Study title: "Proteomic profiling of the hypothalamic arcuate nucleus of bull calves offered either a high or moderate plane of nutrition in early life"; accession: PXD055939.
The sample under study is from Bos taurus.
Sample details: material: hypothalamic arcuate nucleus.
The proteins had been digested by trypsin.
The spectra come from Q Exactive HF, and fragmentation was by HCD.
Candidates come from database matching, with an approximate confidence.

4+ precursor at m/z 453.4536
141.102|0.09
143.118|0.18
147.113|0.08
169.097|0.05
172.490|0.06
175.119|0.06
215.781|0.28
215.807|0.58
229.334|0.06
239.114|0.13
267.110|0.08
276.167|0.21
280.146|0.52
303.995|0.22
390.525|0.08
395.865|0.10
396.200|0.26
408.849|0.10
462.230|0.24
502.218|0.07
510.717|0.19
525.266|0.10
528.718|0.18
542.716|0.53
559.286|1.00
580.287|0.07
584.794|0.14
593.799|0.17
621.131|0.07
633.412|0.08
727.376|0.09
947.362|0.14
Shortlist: {"(+42.01)-M(+15.99)EHHQPEHPAPGETR": 0.90}
Chemical formula: C75H111N25O26S
Cleavages seen: 6 of 14
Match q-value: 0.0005
Precursor neutral mass: 1809.785 Da
Order not fixed by the main ion series: M1-E7, P9-A10, G12-E13
Labelled peaks: 559.286 (y5) | 542.716 (b8++) | 280.146 (y5++) | 462.230 (y4) | 276.167 (y2) | 947.362 (b7) | 239.114 (int(EH-CO)) | 727.376 (y7) | 141.102 (int(PA-CO)) | 267.110 (int(EH)) | 175.119 (y1) | 169.097 (int(PA))